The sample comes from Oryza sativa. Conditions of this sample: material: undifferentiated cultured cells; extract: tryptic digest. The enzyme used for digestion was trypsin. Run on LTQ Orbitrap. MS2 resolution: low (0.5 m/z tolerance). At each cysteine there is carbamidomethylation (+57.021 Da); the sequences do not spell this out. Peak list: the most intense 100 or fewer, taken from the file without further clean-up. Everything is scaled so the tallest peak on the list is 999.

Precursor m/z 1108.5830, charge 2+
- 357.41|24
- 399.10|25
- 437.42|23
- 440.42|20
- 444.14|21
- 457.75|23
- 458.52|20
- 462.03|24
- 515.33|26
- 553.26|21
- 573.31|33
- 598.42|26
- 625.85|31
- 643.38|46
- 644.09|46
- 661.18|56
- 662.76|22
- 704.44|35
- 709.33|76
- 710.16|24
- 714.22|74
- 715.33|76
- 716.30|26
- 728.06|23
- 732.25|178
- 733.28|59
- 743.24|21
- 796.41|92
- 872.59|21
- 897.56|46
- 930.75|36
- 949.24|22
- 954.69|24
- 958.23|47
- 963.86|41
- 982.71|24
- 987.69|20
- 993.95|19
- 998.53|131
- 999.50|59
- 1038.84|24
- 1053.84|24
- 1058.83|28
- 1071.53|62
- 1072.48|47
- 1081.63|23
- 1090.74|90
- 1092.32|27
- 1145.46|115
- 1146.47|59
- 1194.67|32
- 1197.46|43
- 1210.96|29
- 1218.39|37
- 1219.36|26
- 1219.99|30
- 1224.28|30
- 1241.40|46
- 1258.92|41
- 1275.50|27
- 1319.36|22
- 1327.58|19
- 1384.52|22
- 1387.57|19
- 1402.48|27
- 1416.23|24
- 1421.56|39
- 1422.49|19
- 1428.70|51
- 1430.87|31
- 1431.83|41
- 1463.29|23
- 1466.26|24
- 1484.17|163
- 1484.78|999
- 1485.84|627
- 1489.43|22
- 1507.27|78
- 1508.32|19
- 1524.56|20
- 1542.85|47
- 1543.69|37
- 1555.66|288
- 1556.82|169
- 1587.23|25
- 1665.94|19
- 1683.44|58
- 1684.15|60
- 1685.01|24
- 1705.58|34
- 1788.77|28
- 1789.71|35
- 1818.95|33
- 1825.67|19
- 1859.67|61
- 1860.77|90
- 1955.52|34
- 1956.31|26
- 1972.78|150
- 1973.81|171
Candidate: GFADAAQAPELFTTSPALAIPK
Conf.: firm
Elemental formula: C102H158N24O31
Precursor error: -0.5 ppm
Order not shown by the fragments: G1-A5, A6-Q7, P9-E10, P16-L18, P21-K22
Interpreted peaks: y14 at 1484.78 | y14 isotope at 1485.84 | y15 at 1555.66 | b8 at 732.25 | b20 isotope at 1973.81 | y15 isotope at 1556.82 | b20 at 1972.78 | y10 at 998.53 | y11 at 1145.46 | y8 at 796.41 | y7 at 709.33 | b8-NH3 at 715.33 | b8-H2O at 714.22 | b11 at 1071.53 | b19 at 1859.67 | y10 isotope at 999.50 | y11 isotope at 1146.47 | b8 isotope at 733.28 | b7 at 661.18 | b10 at 958.23 | b11 isotope at 1072.48 | b7-NH3 at 644.09 | y9 at 897.56 | b12 at 1218.39 | b18 isotope at 1789.71 | y11^2 at 573.31 | b18 at 1788.77 | b14-H2O at 1402.48 | b8-NH3 isotope at 716.30 | b12 isotope at 1219.36 | b5 at 462.03 | y7 isotope at 710.16 | b5-H2O at 444.14 | y16-H2O at 1665.94